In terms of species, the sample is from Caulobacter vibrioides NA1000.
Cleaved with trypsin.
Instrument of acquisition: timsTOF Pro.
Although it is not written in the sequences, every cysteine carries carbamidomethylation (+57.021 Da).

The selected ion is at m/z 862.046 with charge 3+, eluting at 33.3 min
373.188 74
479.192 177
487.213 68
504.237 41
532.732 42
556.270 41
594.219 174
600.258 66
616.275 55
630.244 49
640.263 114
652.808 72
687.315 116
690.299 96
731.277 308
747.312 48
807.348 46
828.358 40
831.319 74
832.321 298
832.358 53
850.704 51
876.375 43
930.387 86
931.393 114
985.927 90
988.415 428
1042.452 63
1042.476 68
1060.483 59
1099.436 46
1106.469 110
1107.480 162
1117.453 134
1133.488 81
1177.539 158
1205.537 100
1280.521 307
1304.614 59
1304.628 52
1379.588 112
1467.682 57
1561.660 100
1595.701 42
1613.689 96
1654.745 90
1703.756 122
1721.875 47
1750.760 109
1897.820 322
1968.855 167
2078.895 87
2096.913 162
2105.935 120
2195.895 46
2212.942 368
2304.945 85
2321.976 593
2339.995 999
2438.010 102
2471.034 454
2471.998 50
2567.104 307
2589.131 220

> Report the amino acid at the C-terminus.
It is lysine (K).

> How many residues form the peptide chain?
Residue count: 22.

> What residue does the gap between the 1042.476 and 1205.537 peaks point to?
That is a gap of 163.061, so it matches tyrosine (Y) (residue mass 163.063).

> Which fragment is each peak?
479.19 [y4] | 594.22 [y5] | 731.28 [y6] | 832.32 [y7] | 931.39 [y8] | 988.42 [y9] | 1117.45 [y10] | 1280.52 [y11] | 1379.59 [y12] | 690.30 [y12++] | 1613.69 [y14] | 807.35 [y14++] | 1750.76 [y15] | 1897.82 [y16] | 1968.86 [y17] | 2096.91 [y18] | 1106.47 [y19++] | 2340.00 [y20] | 2471.03 [y21] | 373.19 [b3] | 616.28 [b5] | 687.32 [b6] | 1042.48 [b9] | 1205.54 [b10] | 1304.61 [b11] | 652.81 [b11++] | 1467.68 [b12] | 2105.94 [b18] | 1133.49 [b19++] | 2438.01 [b21] | 1099.44 [y10-H2O] | 2078.90 [y18-H2O] | 2321.98 [y20-H2O] | 1177.54 [a10]

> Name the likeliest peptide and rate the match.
{"LMQDQAFHAYVYEGVTHDCGDK": 0.99}

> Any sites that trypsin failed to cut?
It has none.

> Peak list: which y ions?
y4, y5, y6, y7, y8, y9, y10, y11, y12, y14, y15, y16, y17, y18, y19, y20 and y21.

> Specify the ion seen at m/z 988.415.
Peak at m/z 988.415, assigned y9: the last 9 residues (GVTHDCGDK), charge 1+.

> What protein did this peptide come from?
UTP--glucose-1-phosphate uridylyltransferase (CCNA_03752, A0A0H3CCD6), residues 246 to 267.